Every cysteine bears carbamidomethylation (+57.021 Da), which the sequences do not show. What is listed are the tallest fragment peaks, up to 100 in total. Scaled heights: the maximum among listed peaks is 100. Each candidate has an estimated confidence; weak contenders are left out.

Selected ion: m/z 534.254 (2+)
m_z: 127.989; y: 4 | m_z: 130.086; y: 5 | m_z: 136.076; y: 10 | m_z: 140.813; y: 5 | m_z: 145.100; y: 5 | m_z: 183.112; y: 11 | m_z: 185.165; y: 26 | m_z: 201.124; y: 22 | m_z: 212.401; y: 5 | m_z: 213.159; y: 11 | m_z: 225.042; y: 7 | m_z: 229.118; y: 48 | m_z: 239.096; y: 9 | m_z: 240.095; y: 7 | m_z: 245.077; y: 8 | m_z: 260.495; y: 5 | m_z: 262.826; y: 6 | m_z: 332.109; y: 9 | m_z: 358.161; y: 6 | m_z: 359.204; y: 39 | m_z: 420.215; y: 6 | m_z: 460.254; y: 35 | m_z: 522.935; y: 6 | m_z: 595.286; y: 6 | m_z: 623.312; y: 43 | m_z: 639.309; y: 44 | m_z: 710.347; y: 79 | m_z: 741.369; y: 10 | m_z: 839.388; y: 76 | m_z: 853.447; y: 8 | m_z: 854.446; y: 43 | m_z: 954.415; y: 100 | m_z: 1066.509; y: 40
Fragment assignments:
136.076 → Y immonium
201.124 → a2
229.118 → b2
245.077 → internal-DE
332.109 → internal-DES
358.161 → b3
359.204 → y3
460.254 → y4
623.312 → y5
710.347 → y6
839.388 → y7
954.415 → y8
Candidates:
1) LDESYTPSR	very strong, 99%
Elemental formula: C45H70N12O18
Explained intensity: 64%
Neutral mass: 1066.493 Da
Order not fixed by the main ion series: P7-R9

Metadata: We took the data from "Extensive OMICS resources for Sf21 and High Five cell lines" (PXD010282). Organisms in this study: Spodoptera frugiperda and Trichoplusia ni. Recorded for this sample: strain: High Five; material: cells; extract: tryptic peptides, high pH reversed-phase prefractionated; method: MaxQuant Andromeda peak list, HCD FTMS. Cleavage enzyme: trypsin. The software merged each recognised isotope cluster into one peak at charge 1.